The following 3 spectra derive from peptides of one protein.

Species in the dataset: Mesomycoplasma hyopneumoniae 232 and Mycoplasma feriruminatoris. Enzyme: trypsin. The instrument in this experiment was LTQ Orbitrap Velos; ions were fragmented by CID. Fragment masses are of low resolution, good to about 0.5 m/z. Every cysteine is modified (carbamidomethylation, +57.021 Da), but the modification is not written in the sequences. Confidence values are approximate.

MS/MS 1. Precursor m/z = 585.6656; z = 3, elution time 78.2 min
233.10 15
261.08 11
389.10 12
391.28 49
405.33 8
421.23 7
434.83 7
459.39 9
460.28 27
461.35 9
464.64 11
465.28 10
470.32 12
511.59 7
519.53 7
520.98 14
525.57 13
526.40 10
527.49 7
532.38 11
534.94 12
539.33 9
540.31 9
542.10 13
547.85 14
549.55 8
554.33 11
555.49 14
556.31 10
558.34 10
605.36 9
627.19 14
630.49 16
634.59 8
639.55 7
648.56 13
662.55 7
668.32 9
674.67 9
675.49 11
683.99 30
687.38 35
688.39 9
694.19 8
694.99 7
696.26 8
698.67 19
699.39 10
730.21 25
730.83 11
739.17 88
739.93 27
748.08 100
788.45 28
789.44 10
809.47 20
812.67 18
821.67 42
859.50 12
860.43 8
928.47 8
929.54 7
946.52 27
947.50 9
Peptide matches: {"LFQLHGISATNIALEK": "99%"}
What each peak is: 261.08 [b2]; 389.10 [y3 or b3]; 405.33 [b7 2+]; 421.23 [y8-H2O 2+]; 460.28 [y4]; 461.35 [y4 iso1]; 534.94 [b10 2+]; 648.56 [b12 2+]; 683.99 [y13 2+ or b13 2+]; 687.38 [y6]; 688.39 [y6 iso1]; 696.26 [b6]; 748.08 [y14 2+]; 788.45 [y7]; 789.44 [y7 iso1]; 809.47 [b7]; 821.67 [y15 2+]; 859.50 [y8]; 860.43 [y8 iso1]; 928.47 [y9-H2O]; 946.52 [y9]; 947.50 [y9 iso1]

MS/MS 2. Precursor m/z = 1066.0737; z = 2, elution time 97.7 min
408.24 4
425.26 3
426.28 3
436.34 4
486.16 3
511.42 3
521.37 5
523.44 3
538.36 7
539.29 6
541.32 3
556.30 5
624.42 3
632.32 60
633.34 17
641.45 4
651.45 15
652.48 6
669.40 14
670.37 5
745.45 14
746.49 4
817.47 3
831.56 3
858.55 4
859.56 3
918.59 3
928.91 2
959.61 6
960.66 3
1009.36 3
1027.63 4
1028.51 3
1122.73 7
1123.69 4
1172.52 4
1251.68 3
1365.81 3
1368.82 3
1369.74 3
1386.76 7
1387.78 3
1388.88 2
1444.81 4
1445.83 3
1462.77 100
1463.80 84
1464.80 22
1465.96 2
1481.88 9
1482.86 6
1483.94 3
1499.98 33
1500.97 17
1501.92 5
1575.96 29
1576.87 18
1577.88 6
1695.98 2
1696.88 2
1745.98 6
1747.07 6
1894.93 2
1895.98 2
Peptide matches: {"SGLQGLLPNEYTLLPVSSDK": "99%"}
What each peak is: 425.26 [b5-H2O]; 436.34 [y4]; 538.36 [b6-H2O]; 556.30 [b6]; 632.32 [y6]; 633.34 [y6 iso1]; 641.45 [a7]; 651.45 [b7-H2O]; 669.40 [b7]; 670.37 [b7 iso1]; 745.45 [y7]; 746.49 [y7 iso1]; 858.55 [y8]; 859.56 [y8 iso1]; 959.61 [y9]; 960.66 [y9 iso1]; 1122.73 [y10]; 1123.69 [y10 iso1]; 1172.52 [b11]; 1251.68 [y11]; 1365.81 [y12]; 1368.82 [b13-H2O]; 1369.74 [b13-NH3]; 1386.76 [b13]; 1387.78 [b13 iso1]; 1444.81 [y13-H2O]; 1462.77 [y13]; 1463.80 [y13 iso1]; 1481.88 [b14-H2O]; 1499.98 [b14]; 1500.97 [b14 iso1]; 1575.96 [y14]; 1576.87 [y14 iso1]; 1695.98 [b16]; 1696.88 [b16 iso1]; 1745.98 [y16]; 1747.07 [y16 iso1]

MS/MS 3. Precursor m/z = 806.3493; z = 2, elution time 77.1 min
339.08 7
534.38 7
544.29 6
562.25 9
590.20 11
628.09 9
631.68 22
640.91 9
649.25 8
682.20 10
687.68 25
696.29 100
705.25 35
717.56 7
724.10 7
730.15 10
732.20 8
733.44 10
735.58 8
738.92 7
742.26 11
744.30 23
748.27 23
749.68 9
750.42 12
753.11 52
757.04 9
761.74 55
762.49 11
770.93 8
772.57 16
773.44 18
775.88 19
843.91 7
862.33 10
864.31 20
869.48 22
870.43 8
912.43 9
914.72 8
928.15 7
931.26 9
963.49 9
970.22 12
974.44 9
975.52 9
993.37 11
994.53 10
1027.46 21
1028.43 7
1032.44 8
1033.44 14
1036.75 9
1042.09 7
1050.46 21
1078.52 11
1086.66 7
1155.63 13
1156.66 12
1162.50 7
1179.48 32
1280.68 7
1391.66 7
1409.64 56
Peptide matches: {"YQNQDTNWETELA": "99%"}
What each peak is: 534.38 [b4]; 544.29 [y5-H2O]; 562.25 [y5]; 649.25 [b5]; 732.20 [b6-H2O]; 733.44 [b6-NH3]; 748.27 [y6]; 750.42 [b6]; 862.33 [y7]; 864.31 [b7]; 963.49 [y8]; 1032.44 [b8-H2O]; 1033.44 [b8-NH3]; 1050.46 [b8]; 1078.52 [y9]; 1162.50 [b9-NH3]; 1179.48 [b9]; 1280.68 [b10]; 1391.66 [b11-H2O]; 1409.64 [b11]

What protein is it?
P110 membrane protein (p110, Q600G1, Mesomycoplasma hyopneumoniae).

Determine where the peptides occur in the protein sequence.
SGLQGLLPNEYTLLPVSSDK (361-380), LFQLHGISATNIALEK (1040-1055), YQNQDTNWETELA (1335-1347).

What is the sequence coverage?
Sequence coverage is 3% (49 of 1410 residues).